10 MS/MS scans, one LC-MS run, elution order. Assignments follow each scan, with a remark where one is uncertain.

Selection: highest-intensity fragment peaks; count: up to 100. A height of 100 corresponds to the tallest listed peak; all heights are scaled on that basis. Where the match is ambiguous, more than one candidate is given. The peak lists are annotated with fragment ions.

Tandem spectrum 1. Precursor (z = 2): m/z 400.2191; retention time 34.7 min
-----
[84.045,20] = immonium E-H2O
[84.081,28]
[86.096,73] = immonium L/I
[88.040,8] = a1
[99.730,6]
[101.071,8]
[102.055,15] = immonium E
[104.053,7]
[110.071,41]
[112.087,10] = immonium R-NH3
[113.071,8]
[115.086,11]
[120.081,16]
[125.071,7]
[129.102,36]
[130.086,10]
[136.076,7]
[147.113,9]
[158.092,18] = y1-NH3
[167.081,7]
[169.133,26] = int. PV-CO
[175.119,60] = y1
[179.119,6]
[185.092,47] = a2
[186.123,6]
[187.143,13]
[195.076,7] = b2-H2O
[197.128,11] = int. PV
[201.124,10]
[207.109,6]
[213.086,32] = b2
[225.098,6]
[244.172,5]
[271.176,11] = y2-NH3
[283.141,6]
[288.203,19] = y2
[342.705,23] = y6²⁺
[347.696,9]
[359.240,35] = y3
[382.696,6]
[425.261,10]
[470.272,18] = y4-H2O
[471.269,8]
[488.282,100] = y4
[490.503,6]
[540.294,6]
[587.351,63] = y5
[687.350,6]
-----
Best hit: DPVEALR
Confidence: 0.98
Chemical formula: C34H58N10O12
Order not shown by the fragments: none

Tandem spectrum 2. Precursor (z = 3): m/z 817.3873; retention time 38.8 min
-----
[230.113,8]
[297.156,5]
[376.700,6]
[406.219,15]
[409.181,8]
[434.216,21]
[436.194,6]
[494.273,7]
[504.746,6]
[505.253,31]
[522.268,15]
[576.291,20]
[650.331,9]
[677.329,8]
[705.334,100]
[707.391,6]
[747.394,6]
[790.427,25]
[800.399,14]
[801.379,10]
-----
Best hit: unknown

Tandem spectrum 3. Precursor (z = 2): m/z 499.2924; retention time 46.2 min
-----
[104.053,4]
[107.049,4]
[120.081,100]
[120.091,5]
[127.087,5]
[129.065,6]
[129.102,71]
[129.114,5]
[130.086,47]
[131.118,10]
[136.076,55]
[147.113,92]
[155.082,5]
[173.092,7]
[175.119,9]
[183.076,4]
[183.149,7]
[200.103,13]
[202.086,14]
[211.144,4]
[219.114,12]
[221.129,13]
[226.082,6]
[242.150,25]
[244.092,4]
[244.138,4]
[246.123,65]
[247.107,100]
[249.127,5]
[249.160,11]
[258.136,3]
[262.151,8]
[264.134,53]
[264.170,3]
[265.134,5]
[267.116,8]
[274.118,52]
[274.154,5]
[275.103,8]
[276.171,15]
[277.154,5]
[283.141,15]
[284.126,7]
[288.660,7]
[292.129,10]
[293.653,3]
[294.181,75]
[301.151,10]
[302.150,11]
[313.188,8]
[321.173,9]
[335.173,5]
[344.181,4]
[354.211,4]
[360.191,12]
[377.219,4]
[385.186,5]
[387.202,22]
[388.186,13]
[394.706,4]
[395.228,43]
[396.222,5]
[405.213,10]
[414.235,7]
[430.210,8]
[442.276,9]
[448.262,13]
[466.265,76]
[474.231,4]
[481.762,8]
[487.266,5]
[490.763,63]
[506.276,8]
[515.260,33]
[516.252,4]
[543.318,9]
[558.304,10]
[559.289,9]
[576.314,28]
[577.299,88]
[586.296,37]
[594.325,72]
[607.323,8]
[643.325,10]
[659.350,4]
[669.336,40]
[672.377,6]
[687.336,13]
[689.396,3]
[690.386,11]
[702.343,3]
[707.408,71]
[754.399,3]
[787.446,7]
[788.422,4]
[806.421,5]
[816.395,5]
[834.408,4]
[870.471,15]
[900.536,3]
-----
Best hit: unassigned
Part of the spectrum fits: QYIQATFK (2+), giving 147.113 y1; 292.129 b2; 294.181 y2; 395.228 y3; 405.213 b3; 466.265 y4; 594.325 y5; 707.408 y6; 870.471 y7

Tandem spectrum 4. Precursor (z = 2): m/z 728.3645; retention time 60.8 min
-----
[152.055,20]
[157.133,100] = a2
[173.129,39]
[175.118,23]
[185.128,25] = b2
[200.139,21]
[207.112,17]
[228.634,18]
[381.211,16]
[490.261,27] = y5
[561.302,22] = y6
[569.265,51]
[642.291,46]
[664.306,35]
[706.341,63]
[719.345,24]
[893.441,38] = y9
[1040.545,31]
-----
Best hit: AISGSFGFQAGAQSK
Confidence: 0.90
Chemical formula: C64H98N18O21
Order not shown by the fragments: A1-I2, S3-F6, G7-Q9, G11-K15

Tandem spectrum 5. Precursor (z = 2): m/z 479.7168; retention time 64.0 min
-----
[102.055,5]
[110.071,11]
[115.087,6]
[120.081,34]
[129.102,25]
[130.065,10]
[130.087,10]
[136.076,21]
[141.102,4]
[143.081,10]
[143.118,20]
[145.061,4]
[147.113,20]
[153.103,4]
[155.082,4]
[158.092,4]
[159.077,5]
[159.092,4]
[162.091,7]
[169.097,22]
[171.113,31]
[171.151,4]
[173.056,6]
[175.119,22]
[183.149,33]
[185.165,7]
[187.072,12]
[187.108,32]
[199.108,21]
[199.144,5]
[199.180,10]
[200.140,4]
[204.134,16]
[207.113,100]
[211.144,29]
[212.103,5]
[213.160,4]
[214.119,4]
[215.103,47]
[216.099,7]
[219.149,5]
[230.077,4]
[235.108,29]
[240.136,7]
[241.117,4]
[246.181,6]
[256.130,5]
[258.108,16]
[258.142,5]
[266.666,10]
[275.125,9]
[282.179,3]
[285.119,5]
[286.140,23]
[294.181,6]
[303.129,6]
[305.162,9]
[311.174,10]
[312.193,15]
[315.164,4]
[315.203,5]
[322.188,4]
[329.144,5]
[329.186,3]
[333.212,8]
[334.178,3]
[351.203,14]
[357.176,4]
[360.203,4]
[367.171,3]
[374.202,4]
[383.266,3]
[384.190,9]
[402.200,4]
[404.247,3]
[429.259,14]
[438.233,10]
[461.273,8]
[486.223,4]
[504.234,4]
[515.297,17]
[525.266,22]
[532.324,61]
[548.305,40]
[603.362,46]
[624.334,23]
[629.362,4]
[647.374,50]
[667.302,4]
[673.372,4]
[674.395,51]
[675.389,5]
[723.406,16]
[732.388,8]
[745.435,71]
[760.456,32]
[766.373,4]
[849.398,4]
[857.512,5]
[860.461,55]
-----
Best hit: unknown
Part of the spectrum fits: VDAAAPLFR (2+), giving 175.119 y1; 215.103 b2; 286.140 b3; 322.188 y2; 357.176 b4; 525.266 b6; 532.324 y4; 603.362 y5; 674.395 y6; 745.435 y7; 860.461 y8

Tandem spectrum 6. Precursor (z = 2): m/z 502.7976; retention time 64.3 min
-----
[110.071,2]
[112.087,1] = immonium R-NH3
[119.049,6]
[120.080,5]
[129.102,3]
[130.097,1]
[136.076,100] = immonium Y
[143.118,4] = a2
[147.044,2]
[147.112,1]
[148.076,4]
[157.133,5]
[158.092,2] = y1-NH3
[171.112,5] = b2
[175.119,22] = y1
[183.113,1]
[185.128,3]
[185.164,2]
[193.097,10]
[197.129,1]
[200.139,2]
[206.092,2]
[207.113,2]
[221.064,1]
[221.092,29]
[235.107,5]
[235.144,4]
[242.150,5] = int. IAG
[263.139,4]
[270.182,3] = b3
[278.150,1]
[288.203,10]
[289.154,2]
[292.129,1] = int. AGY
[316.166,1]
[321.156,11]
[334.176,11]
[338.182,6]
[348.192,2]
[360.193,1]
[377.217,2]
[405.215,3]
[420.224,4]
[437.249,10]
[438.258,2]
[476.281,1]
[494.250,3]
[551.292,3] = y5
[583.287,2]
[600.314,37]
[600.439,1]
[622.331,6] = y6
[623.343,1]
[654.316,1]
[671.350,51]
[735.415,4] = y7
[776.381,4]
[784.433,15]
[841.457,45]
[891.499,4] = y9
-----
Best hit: IGVIAGYGVR
Confidence: 0.65
Not ruled out: LQLVGVGYR (prob. 0.10)
More than one peptide fits the precursor and some of the fragments.
Probable co-eluting peptide: YGLAYVYR (2+), giving 221.092 b2; 334.176 b3; 338.182 y2; 405.215 b4; 437.249 y3; 600.314 y4; 671.350 y5; 784.433 y6; 841.457 y7

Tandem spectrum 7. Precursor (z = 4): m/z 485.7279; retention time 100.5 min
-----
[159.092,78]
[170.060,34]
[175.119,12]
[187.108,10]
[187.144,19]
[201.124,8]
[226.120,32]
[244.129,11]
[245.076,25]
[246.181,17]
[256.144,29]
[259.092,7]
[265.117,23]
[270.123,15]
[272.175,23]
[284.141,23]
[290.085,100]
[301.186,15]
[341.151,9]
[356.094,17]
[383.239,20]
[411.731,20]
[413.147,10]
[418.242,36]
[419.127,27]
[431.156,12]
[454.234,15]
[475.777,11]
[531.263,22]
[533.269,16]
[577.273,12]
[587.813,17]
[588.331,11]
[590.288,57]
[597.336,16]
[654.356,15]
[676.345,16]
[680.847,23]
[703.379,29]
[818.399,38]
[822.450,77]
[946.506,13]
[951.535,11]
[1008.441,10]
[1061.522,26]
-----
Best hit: not identified

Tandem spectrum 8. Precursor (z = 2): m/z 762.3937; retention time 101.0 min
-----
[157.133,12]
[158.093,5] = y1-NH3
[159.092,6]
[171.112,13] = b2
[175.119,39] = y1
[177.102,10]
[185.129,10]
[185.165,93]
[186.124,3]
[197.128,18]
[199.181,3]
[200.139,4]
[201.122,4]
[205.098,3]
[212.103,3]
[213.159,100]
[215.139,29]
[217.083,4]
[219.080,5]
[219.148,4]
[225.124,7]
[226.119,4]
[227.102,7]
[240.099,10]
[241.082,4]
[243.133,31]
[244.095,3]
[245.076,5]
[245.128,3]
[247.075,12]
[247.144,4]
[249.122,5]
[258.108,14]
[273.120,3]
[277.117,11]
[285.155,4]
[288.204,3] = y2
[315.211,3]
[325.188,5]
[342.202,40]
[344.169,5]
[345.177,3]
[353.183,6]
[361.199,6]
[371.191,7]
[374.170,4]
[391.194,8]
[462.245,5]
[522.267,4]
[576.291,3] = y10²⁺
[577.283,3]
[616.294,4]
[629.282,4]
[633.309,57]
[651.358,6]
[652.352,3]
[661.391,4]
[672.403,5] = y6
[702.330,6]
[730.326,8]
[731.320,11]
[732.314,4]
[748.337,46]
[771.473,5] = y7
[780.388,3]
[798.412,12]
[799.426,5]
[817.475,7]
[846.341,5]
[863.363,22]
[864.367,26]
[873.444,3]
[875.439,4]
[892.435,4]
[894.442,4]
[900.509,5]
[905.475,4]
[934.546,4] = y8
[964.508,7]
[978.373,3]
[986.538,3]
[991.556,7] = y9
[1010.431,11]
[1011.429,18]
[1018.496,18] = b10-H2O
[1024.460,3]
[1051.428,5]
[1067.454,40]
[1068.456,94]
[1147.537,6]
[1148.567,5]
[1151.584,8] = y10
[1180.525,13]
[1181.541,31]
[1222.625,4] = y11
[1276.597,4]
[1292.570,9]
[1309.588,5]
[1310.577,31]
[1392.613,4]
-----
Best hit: VAMAC(+57.02)GYVLAAELR
Confidence: 0.75

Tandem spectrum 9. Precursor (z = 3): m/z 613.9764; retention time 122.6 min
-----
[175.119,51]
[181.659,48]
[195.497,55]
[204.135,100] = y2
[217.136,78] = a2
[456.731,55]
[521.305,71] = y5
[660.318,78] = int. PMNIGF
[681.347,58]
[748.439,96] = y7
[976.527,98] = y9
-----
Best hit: MLQAADAYPMNIGFLGK
Confidence: 0.90
Chemical formula: C83H130N20O23S2
Order not shown by the fragments: M1-Y8, P9-M10, N11-I12, G13-L15, G16-K17

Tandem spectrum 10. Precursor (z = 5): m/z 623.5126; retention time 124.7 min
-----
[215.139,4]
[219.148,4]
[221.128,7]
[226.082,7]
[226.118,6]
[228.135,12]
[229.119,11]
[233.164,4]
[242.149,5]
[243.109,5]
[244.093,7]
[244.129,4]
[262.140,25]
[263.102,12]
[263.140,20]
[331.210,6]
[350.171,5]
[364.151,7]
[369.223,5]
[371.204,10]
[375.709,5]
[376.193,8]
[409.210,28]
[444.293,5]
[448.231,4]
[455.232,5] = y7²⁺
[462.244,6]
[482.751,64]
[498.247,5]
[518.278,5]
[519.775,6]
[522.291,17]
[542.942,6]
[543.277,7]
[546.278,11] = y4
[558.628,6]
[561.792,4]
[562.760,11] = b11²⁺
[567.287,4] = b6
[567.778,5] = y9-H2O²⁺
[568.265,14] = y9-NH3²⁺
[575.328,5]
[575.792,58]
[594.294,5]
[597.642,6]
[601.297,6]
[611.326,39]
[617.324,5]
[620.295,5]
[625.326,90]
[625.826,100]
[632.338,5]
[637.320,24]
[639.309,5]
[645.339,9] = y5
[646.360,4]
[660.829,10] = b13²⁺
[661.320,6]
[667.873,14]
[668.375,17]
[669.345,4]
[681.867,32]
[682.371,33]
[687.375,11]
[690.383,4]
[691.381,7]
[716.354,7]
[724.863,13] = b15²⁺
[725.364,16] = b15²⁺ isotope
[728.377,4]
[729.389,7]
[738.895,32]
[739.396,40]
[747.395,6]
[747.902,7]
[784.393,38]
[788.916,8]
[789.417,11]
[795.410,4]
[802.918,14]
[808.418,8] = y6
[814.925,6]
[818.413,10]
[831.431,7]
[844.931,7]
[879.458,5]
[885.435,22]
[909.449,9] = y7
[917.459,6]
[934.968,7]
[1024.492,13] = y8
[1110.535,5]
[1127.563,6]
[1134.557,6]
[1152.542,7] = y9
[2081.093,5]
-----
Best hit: AHTSAVDAFHSPVAGPLGFVQDTYVHFSR
Confidence: 0.90
Chemical formula: C142H205N39O41
Order not shown by the fragments: A1-V6, D7-S11, P12-V13, A14-G15, P16-V20, H26-R29
Probable co-eluting peptide: VDRPGARPDWVINQTFDLFDK (4+), giving 262.140 y2; 371.204 b3; 409.210 y3; 522.291 y4; 637.320 y5; 784.393 y6; 885.435 y7

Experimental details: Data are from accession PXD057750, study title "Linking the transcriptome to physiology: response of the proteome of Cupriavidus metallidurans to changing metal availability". Source species: Cupriavidus metallidurans CH34. Recorded for this sample: medium: Tris-buffered mineral salt medium with sodium gluconate. Enzymatic digestion was performed using trypsin. How were the spectra acquired? On Orbitrap Exploris 480, using HCD.